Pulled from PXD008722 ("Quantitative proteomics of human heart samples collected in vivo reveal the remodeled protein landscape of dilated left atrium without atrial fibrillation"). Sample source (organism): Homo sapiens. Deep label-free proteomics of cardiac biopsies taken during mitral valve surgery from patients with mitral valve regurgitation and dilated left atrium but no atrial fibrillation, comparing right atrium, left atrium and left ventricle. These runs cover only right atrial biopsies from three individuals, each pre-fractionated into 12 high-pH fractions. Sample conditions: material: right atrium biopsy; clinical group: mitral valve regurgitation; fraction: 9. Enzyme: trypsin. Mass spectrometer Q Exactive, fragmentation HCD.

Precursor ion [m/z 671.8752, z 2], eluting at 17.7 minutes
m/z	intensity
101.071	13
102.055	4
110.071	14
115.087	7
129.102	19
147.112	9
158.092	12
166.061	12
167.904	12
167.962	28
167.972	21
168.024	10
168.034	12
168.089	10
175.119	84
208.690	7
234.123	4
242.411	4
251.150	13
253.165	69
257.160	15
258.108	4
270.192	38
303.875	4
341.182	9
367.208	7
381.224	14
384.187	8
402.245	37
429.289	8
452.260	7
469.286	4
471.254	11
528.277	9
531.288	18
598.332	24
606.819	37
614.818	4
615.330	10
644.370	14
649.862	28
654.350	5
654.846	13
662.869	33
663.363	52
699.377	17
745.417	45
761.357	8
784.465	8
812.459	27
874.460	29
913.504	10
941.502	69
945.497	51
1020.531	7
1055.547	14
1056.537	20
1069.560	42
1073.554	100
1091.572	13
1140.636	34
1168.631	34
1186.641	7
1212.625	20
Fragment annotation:
175.12  y1 +R
402.25  y3 +QV
531.29  y4 +E
644.37  y5 +L
745.42  y6 +T
874.46  y7 +E
945.50  y8 +A
1073.55  y9 +Q
615.33  y10^2+ +R
270.19  b2 +IR
469.29  b4 +QA
598.33  b5 +E
699.38  b6 +T
812.46  b7 +L
941.50  b8 +E
471.25  b8^2+
1069.56  b9 +Q
1168.63  b10 +V
158.09  y1-NH3
257.16  y2-NH3
1055.55  y9-H2O
1056.54  y9-NH3
528.28  y9-H2O^2+
1212.63  y10-NH3
606.82  y10-NH3^2+
253.17  b2-NH3
381.22  b3-NH3
452.26  b4-NH3
341.18  b6-H2O^2+
784.47  a7
913.50  a8
1140.64  a10
662.87  precursor-H2O^2+
663.36  precursor-NH3^2+
258.11  internal-EQ
101.07  imm(Q)
102.06  imm(E)
Plausible peptides: {"IRQAETLEQVR": 0.99}
Modified residues: none; Calculated monoisotopic mass: 1341.7365 Da; Mass error: -0.5 ppm; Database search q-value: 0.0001; Observed mass: 1341.736 Da